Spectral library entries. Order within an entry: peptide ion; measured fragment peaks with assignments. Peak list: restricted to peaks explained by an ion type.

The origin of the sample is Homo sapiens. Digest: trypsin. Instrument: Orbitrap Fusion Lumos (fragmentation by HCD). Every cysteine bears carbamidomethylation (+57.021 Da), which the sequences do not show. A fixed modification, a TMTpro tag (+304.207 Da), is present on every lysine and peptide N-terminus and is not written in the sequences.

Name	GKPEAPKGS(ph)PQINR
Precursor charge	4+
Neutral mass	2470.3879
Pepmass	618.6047
175.119:316 y1
289.162:114 y2
305.215:436 intact tag
397.773:196 b2++
402.246:89 y3
510.820:196 b4++
541.013:104 b7+++
546.339:165 b5++
594.110:380 p-H3PO4++++
627.358:999 y5
641.882:239 y9-H3PO4++
642.383:264 y9-H3PO4++ isotope
677.400:212 y10-H3PO4++
677.901:225 y10-H3PO4++ isotope
728.425:78 b12+++
753.400:94 y7-H3PO4
790.448:142 y12-H3PO4++
1027.074:245 b11-NH3++
1282.754:79 y9-H3PO4
1579.887:109 y12-H3PO4
Estimated probability: 99%

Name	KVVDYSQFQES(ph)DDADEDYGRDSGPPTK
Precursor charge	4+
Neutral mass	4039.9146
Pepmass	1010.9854
136.076:167 imm Y
216.098:114 int(SQ)
305.215:523 intact tag
369.262:195 b1++
418.796:248 b2++
451.320:690 y1
468.330:197 b3++
525.844:999 b4++
607.376:114 b5++
649.420:350 y3
650.892:295 b6++
691.373:542 y10++
705.916:116 b7-H2O++
714.921:463 b7++
737.517:161 b1
746.473:412 y4
748.887:102 y11++
788.456:125 b8++
803.494:130 y5
813.408:181 y12++
870.919:193 y13++
890.530:307 y6
906.440:108 y14++
906.940:159 y14++ isotope
963.954:110 y15++
1050.681:277 b4
1120.500:134 y18-H3PO4++
1381.737:127 y10
1428.833:136 b7
Estimated probability: 99%

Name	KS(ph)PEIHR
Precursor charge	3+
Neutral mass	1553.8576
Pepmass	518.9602
110.071:314 imm H
112.087:103 imm R-NH3
175.119:999 y1
295.151:132 y2-NH3
305.214:358 intact tag
312.178:206 y2
369.262:118 b1++
403.773:526 b2-H3PO4++
425.262:365 y3
486.301:413 p-H3PO4+++
516.820:242 b4-H3PO4++
573.362:102 b5-H3PO4++
651.357:980 y5
720.378:98 y6-H3PO4
Estimated probability: 99%

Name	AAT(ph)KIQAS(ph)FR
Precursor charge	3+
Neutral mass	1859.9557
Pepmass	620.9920
158.092:202 y1-NH3
175.119:896 y1
305.215:610 intact tag
322.188:894 y2
348.257:239 a1
376.252:675 b1
391.209:249 y3-H3PO4
447.289:335 b2
462.246:488 y4-H3PO4
481.818:693 b4-H3PO4++
530.326:522 b3-H3PO4
538.360:523 b5-H3PO4++
568.349:508 y7-H3PO4++
588.333:272 p-H3PO4+++
590.305:477 y5-H3PO4
602.389:449 b6-H3PO4++
703.389:415 y6-H3PO4
1354.776:999 b7-H2O
1372.787:380 b7
Estimated probability: 99%